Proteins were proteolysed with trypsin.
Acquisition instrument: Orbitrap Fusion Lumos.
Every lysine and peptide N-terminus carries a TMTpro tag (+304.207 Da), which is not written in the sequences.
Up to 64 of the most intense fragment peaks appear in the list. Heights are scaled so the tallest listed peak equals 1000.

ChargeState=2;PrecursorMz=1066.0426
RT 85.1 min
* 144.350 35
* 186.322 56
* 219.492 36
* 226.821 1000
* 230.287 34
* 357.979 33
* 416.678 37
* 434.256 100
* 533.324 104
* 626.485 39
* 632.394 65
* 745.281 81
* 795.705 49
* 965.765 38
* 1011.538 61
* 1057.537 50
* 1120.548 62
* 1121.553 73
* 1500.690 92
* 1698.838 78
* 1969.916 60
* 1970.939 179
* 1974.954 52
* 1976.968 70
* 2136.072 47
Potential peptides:
1. EVVYTDWEQVANFAR | strong
Modifications: only the fixed ones
Calculated monoisotopic mass: 2130.0707 Da
Precursor error: -0.0 ppm
Explained intensity: 20%
Bonds covered: 4 of 14
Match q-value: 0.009
Order taken from the database: Y4-D6, W7-R15
Assignments: 434.256 [b1], 533.324 [b2], 632.394 [b3], 1011.538 [b6], 1057.537 [parent-NH3^2], 1120.548 [y9], 1121.553 [y9 iso1]